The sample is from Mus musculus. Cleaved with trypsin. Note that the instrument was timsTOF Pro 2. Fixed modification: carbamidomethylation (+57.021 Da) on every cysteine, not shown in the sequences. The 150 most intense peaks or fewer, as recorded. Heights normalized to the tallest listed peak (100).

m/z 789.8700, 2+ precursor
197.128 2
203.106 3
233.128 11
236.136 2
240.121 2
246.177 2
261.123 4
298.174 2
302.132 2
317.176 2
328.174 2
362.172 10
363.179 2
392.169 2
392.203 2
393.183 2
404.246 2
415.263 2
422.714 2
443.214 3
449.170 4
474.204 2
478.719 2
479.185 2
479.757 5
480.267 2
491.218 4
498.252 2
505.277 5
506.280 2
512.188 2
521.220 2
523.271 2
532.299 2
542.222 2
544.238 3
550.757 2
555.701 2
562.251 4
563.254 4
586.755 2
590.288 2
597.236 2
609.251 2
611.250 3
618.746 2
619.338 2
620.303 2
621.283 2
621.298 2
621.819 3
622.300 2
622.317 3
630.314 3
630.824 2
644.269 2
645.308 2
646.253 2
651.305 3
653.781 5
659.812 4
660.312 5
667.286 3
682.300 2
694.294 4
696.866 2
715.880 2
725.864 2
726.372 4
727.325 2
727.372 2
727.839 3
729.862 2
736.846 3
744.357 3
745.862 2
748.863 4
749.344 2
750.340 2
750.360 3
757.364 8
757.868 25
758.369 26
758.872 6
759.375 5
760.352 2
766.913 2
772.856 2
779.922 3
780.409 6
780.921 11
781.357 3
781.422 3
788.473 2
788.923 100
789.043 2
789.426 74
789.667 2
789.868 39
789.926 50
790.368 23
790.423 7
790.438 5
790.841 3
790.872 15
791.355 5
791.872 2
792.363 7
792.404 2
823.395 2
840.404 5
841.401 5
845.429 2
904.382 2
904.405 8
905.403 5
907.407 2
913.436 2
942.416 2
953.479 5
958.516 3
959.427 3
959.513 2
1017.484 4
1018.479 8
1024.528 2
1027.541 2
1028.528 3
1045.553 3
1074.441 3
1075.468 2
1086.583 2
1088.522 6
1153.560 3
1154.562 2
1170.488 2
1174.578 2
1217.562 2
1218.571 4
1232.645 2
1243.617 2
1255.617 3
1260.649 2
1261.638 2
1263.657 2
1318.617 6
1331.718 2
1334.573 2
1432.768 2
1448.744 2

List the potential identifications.
M[+15.9949]LTEAIM[+15.9949]HDCVVK (0.99)

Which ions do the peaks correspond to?
- 789.868: p^2+
- 758.369: b7-CH4SO
- 757.868: p-CH4SO^2+
- 790.368: p^2+ isotope
- 233.128: a2
- 362.172: b3
- 757.364: y6
- 904.405: y7
- 1318.617: y11
- 1088.522: y9
- 759.375: b7-CH4SO isotope
- 505.277: y4
- 953.479: y8-CH4SO
- 841.401: y7-CH4SO isotope
- 660.312: y11^2+ isotope
- 840.404: y7-CH4SO
- 905.403: y7 isotope
- 659.812: y11^2+
- 562.251: b5
- 261.123: b2
- 1017.484: y8
- 491.218: b4
- 1153.560: y10-CH4SO
- 1074.441: b9
- 651.305: y11-NH3^2+
- 667.286: b11^2+
- 781.357: p-NH3^2+
- 959.427: b8
- 544.238: b5-H2O
- 197.128: b2-CH4SO
- 1154.562: y10-CH4SO isotope
- 302.132: int(TEA)
- 506.280: y4 isotope
- 1170.488: b10-CH4SO
- 512.188: int(HDCV)
- 1217.562: y10
- 474.204: int(DCVV)
- 246.177: y2
- 498.252: b5-CH4SO
- 1024.528: y9-CH4SO
- 298.174: b3-CH4SO
- 620.303: y5
- 363.179: b3 isotope

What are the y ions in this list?
y2, y4, y5, y6, y7, y8, y9, y10 and y11.